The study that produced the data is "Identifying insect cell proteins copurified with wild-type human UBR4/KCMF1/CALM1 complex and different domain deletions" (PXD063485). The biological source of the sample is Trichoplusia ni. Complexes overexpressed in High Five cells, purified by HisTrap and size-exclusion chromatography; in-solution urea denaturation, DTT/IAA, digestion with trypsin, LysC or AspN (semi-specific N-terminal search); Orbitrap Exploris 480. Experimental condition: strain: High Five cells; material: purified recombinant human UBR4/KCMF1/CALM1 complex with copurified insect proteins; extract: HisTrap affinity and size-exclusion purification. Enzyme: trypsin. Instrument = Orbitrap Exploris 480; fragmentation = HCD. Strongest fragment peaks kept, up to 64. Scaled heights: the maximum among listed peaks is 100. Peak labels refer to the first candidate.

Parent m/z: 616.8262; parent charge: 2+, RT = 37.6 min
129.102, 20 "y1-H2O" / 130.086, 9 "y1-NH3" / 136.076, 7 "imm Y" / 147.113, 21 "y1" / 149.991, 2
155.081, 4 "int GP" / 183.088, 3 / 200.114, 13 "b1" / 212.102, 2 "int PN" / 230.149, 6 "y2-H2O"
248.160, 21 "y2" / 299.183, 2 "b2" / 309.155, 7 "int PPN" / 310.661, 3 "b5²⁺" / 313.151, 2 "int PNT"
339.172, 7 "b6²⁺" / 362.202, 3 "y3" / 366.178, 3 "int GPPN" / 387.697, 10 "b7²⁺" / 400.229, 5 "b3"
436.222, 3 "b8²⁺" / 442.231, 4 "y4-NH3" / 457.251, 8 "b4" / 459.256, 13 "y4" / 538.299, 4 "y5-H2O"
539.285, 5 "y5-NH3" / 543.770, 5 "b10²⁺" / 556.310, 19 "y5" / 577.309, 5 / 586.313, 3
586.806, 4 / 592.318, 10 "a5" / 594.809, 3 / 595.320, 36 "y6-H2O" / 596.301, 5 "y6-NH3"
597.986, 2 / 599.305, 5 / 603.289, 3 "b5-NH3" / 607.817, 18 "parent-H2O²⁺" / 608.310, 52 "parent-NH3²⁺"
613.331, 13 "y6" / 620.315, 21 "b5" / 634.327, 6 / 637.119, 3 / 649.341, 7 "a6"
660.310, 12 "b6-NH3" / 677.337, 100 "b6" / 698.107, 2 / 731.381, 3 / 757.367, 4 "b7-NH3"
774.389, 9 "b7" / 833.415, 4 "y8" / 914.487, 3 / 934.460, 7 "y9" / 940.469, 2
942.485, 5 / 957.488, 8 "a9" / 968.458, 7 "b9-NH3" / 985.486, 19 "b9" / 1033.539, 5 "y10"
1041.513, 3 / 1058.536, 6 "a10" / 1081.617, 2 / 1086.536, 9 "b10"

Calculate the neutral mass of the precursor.
Neutral mass = 2 × (m/z − 1.00728) = 1231.638 Da.

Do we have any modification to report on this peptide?
Yes, it has carbamylation on the N-terminus.

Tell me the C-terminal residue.
Lysine, i.e. K.

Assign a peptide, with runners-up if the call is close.
[+43.0058]-RVTGYGPPNTK [85%]